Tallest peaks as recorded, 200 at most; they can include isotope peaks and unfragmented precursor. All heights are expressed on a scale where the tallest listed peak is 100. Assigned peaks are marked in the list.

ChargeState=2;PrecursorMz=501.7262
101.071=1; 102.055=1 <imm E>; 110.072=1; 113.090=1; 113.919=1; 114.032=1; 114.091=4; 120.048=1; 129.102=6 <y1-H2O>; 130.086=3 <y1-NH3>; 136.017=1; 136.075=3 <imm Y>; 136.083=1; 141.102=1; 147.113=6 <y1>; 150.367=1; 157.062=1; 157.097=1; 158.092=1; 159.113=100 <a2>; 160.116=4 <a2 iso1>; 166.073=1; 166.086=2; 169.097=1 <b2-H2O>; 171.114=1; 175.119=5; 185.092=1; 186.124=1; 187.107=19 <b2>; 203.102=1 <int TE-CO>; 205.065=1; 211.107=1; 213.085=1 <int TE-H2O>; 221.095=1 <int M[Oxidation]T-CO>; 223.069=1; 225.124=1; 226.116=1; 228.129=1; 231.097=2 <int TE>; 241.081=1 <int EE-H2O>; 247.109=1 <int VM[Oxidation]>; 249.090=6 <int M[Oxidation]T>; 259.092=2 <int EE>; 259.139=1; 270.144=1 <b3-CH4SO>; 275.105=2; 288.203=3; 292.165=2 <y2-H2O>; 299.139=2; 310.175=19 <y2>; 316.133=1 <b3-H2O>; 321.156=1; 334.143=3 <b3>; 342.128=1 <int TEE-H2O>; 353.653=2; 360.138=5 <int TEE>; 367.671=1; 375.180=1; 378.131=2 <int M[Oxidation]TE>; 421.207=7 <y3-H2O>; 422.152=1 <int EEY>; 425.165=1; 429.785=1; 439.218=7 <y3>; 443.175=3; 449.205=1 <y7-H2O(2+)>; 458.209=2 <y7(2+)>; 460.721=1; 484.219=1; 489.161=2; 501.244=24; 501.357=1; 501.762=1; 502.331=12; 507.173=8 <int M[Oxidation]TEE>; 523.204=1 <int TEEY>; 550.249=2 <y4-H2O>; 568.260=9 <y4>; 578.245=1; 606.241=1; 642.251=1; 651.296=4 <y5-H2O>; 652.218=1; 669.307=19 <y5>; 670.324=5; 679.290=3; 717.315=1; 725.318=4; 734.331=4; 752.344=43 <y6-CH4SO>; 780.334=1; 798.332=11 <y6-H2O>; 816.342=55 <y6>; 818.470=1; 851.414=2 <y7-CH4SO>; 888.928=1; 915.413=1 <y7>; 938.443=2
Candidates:
1. SVM[Oxidation]TEEYK [0.99]
Chemical formula: C42H67N9O17S
Calculated mass: 1001.4376 Da
Mass error: +0.3 ppm
Intensity explained: 77%
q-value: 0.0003

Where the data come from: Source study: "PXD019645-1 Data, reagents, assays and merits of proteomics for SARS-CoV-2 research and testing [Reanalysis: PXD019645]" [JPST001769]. Proteolysis was carried out with trypsin. What were the spectra measured on? Orbitrap Fusion Lumos.